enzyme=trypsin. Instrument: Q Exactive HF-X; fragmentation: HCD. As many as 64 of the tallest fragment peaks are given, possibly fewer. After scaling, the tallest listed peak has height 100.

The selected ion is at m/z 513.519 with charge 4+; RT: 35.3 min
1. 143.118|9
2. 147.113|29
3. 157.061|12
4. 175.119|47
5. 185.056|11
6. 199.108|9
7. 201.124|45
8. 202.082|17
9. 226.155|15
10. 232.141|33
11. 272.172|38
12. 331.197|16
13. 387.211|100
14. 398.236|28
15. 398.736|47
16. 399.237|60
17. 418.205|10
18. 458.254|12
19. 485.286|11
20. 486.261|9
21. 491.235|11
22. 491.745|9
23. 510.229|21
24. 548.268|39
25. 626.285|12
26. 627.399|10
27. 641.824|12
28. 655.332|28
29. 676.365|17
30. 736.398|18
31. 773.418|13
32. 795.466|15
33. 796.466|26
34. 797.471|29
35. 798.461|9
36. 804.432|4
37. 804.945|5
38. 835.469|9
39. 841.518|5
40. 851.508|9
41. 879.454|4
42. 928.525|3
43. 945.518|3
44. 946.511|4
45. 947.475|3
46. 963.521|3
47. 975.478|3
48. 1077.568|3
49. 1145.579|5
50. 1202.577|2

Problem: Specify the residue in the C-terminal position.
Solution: That is lysine (K).

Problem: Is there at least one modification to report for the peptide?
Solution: None to report.

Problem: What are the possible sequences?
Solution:
  SNNQVLLHGISDPKTDGQK, 99%

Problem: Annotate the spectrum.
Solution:
147.113: y1
185.056: b2-NH3
202.082: b2
387.211: y7 2+
548.268: y5
641.824: y12 2+
676.365: y6
773.418: y7
804.432: y15 2+
975.478: y9
1145.579: y11

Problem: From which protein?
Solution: Bromodomain adjacent to zinc finger domain protein 2B (Baz2b, A2AUY4), residues 249 to 267.